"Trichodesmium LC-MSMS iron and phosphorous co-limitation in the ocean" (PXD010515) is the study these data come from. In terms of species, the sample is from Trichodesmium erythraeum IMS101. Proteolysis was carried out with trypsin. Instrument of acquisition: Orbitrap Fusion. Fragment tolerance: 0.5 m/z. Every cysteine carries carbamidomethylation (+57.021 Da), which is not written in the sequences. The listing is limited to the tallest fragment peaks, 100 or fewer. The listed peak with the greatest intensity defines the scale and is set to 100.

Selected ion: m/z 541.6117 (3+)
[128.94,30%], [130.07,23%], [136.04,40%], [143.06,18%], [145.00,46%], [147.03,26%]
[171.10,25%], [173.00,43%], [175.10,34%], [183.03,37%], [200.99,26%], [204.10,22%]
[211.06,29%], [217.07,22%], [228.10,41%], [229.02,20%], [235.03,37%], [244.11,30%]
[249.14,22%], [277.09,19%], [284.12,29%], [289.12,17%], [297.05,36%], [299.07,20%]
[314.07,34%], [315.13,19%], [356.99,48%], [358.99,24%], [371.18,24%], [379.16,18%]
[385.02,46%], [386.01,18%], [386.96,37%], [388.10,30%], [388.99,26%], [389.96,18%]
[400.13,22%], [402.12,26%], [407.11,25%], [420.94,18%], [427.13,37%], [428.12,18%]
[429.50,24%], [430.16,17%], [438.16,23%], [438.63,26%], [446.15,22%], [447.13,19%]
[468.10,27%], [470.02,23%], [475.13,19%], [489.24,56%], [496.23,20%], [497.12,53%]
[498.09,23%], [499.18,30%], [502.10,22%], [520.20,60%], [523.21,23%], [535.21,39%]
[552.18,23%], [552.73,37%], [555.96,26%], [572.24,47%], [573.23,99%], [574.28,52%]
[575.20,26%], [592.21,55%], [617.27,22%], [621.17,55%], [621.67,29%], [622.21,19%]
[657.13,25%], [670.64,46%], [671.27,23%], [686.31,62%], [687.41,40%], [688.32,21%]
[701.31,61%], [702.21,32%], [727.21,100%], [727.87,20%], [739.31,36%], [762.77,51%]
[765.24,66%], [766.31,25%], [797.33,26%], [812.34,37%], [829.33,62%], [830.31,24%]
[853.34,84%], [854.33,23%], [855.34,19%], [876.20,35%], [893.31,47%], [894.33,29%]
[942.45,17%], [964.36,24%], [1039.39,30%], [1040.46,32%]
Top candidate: TAAYIPIQEM(ox)SINR - 99%
Monoisotopic mass: 1621.8134 Da | Precursor mass error: -0.1 ppm | Explained intensity: 19% | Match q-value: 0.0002 | Protein: SSU ribosomal protein S1P (Tery_4663, Q10VU3) | Organism: Trichodesmium erythraeum | Order taken from the database: T1-A2, E9-M10
What each peak is: 136.04 -> Y immonium; 145.00 -> a2; 173.00 -> b2; 175.10 -> y1; 244.11 -> b3; 289.12 -> y2; 379.16 -> a4; 402.12 -> y3; 407.11 -> b4; 430.16 -> b8^2; 489.24 -> y4; 520.20 -> b5; 552.73 -> y9^2; 617.27 -> b6; 765.24 -> y6; 766.31 -> y6 iso1; 893.31 -> y7; 894.33 -> y7 iso1